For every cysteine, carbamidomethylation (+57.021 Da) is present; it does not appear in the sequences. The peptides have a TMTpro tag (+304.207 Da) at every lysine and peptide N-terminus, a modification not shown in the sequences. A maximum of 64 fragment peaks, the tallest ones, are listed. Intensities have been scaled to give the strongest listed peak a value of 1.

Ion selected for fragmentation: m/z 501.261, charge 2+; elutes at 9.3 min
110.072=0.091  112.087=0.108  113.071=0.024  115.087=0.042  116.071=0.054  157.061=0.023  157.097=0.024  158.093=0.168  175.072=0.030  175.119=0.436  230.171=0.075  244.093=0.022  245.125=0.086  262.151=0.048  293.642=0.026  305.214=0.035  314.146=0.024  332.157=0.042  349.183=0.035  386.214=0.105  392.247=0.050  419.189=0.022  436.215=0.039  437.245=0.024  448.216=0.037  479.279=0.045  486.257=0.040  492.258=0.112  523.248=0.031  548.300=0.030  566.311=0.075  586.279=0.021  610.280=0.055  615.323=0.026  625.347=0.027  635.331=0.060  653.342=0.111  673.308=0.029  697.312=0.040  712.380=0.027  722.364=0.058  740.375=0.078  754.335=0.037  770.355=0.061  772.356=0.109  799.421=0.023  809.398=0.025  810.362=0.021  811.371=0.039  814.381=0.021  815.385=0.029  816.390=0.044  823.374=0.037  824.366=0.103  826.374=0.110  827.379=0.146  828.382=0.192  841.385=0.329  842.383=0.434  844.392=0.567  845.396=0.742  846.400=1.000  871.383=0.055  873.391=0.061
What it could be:
1. SSSSSSR (99%)
Mods: only the fixed ones
Calculated monoisotopic mass: 1000.5110 Da
Explained intensity: 27%
Bond coverage: 6 of 6
Labelled peaks: {"R-NH3 immonium": 112.087, "y1-NH3": 158.093, "y1": 175.119, "y2-NH3": 245.125, "y2": 262.151, "tag ion": 305.214, "y3-NH3": 332.157, "y3": 349.183, "b1": 392.247, "y4-NH3": 419.189, "y4": 436.215, "b2": 479.279, "p-H2O^2": 492.258, "y5": 523.248, "b3-H2O": 548.300, "b3": 566.311, "y6": 610.280, "a4": 625.347, "b4-H2O": 635.331, "b4": 653.342, "a5": 712.380, "b5-H2O": 722.364, "b5": 740.375, "b6-H2O": 809.398}

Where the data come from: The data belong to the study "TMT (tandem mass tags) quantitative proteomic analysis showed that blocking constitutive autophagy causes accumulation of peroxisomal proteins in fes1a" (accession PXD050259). Species: Arabidopsis thaliana. Sample details: material: seedlings; medium: MS solid medium. The proteins had been digested by trypsin. The peptide ions were fragmented by HCD; the mass spectrometer was Q Exactive HF.